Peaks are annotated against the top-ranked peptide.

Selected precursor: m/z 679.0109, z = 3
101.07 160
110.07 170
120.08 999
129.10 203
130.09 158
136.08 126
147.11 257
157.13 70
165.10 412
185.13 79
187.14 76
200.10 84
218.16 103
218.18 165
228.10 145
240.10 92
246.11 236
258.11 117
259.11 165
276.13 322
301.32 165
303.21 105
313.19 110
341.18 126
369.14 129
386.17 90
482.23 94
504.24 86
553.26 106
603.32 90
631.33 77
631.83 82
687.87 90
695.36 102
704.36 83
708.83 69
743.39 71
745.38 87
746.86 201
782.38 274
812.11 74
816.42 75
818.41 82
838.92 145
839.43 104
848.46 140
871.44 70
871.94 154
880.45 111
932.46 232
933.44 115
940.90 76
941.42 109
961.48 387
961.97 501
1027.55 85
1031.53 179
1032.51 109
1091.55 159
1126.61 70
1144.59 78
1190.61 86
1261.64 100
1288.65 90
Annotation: {"y1": 147.11, "y7": 848.46, "y9": 1091.55, "y10": 1190.61, "y11": 1261.64, "y11++": 631.33, "y12++": 687.87, "y14++": 816.42, "y15++": 880.45, "b2": 276.13, "y1-H2O": 129.10, "y1-NH3": 130.09, "y9-CH4SO": 1027.55, "y10-CH4SO": 1126.61, "y13-NH3++": 743.39, "y15-H2O++": 871.44, "y15-NH3++": 871.94, "b2-NH3": 259.11, "QLA internal": 313.19, "QQE internal": 386.17, "imm Q": 101.07, "imm F": 120.08, "y11++ isotope": 631.83}
Best hit: FQQEQLAVQDEM[Oxidation]VRVAK
Match confidence: very high
Modified residues: oxidation on M12 | Calculated monoisotopic mass: 2034.0204 Da | Precursor error: -4.7 ppm | Share of listed intensity explained: 40% | Source protein: MICOS complex subunit Mic25 (Chchd6, Q91VN4) | Residues the ladder does not order: F1-Q2, E4-Q5, Q9-D10, E11-A16

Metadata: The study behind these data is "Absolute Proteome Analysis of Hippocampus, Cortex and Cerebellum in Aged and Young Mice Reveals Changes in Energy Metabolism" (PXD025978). The biological material was derived from Mus musculus. Experimental condition: strain: C57BL/10J; extract: SDS lysate, MED FASP LysC and trypsin digest. The digesting enzyme was trypsin. Acquisition details: instrument Q Exactive HF, fragmentation HCD.